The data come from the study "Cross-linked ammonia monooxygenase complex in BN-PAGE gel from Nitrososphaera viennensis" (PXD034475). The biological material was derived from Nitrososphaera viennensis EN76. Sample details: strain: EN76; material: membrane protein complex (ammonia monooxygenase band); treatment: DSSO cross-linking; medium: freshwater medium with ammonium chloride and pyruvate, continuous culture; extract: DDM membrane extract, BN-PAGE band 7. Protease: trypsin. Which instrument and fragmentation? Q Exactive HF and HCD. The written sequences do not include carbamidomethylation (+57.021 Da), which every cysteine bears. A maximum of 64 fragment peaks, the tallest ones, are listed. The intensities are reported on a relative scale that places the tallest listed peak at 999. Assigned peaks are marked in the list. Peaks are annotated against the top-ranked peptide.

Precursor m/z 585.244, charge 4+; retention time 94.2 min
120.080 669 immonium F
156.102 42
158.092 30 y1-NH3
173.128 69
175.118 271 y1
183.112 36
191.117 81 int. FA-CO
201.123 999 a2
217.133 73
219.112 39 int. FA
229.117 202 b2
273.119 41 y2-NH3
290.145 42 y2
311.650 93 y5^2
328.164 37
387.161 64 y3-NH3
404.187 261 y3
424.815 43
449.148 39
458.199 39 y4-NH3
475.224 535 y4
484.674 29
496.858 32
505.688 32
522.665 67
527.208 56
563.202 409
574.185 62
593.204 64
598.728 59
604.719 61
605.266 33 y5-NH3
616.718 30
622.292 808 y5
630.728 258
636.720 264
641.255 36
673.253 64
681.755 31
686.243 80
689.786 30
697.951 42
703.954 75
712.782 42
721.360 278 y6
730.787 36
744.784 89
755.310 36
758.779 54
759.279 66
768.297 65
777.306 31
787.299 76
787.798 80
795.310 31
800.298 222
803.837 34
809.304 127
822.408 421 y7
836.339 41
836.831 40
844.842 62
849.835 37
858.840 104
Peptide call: DIIDSQGDAGDM[Oxidation]PFTVFANDR, carrying a calcium ion in place of two protons (+37.947 Da) at an undetermined site (prob. 0.40) or anything else (prob. 0.60)
Neutral mass: 2336.947 Da